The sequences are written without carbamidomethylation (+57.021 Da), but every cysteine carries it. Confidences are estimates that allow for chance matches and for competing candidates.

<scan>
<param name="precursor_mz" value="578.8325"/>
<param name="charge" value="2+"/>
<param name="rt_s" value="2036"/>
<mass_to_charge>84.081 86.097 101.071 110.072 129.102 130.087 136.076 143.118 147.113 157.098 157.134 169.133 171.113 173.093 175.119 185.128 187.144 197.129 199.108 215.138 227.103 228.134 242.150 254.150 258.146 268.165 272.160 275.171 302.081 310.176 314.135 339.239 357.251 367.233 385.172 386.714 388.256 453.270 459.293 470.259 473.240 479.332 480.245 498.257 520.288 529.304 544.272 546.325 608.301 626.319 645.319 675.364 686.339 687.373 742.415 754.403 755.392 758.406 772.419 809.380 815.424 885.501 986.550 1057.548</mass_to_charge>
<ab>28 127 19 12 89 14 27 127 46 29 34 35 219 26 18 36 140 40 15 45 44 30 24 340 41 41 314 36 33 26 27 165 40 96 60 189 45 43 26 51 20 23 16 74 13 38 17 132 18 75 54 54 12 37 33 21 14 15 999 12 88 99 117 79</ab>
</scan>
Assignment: VATLPESALQK (confidence 0.99)
Molecular formula: C51H89N13O17
Calculated monoisotopic mass: 1155.6499 Da
Error: +0.4 ppm
Intensity explained: 78%
Backbone bonds with an ion: 9 of 10
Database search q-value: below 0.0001
Species: Sordaria macrospora
Neutral mass: 1155.650 Da
Order taken from the database: V1-A2
Fragment matches:
84.081 Imm-K-NH3
86.097 Imm-L/I
101.071 Imm-Q
129.102 y1-H2O
130.087 y1-NH3
143.118 a2
147.113 y1
157.134 int AL-CO
171.113 b2
173.093 int AT
185.128 int AL
187.144 int TL-CO
197.129 int TL-H2O
199.108 int PE-CO
215.138 int TL
227.103 int PE
242.150 int LQ
254.150 b3-H2O
258.146 y2-NH3
272.160 b3
275.171 y2
314.135 int PES
367.233 b4-H2O
385.172 int PESA
386.714 y7++
388.256 y3
459.293 y4
498.257 int PESAL
520.288 y10-H2O++
546.325 y5
675.364 y6
754.403 y7-H2O
755.392 y7-NH3
772.419 y7
885.501 y8
986.550 y9

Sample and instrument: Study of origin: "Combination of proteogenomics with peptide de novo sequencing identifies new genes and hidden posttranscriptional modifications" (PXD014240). Source species: Sordaria macrospora. Experimental condition: strain: R19027 (wild type); genotype: wild type; genome: PRJNA391581; material: mycelium; time: 7 days; medium: BMM liquid medium; method: trypsin digestion, pH 8. The proteins were cleaved with trypsin.